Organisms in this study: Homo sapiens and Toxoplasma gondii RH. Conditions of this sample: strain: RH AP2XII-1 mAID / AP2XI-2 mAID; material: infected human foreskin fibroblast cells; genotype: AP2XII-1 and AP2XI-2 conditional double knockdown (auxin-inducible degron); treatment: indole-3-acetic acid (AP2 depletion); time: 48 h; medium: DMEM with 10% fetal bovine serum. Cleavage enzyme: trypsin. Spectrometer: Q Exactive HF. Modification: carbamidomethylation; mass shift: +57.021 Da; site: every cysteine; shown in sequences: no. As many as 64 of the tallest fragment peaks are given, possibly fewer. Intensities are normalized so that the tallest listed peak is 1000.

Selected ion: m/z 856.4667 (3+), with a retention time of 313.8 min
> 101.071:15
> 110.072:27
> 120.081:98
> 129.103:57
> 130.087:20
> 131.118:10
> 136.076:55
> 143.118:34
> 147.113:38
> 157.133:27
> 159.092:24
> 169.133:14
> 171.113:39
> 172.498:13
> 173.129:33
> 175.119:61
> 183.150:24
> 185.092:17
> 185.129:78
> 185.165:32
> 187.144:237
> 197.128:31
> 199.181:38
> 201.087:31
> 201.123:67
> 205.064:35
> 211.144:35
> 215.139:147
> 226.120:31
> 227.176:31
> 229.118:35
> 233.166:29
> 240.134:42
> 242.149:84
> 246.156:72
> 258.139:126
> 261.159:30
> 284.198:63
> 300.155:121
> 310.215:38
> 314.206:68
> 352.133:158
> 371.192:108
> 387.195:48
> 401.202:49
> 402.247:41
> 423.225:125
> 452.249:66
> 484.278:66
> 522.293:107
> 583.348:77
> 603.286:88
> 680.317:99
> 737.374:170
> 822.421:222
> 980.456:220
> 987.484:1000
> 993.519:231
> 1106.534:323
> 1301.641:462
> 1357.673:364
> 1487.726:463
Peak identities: 175.119 (y1 +R); 246.156 (y2 +A); 987.484 (y8); 1301.641 (y11 +GEK); 1487.726 (y13 +DA); 185.129 (b2 +IA); 284.198 (b3 +V); 484.278 (b5 +EA); 583.348 (b6 +V); 157.133 (a2); 242.149 (AVA internal); 300.155 (AVE internal); 371.192 (AVEA internal); 401.202 (ITDA internal); 159.092 (imm. W)
Top hit: IAVEAVAVLITDAGEKPLTWEDAR
Chance of being right: 90%
Not ruled out: none
Theoretical neutral mass: 2566.3643 Da | Error: +5.4 ppm | Backbone bonds with an ion: 9 of 23 | Neutral mass: 2566.378 Da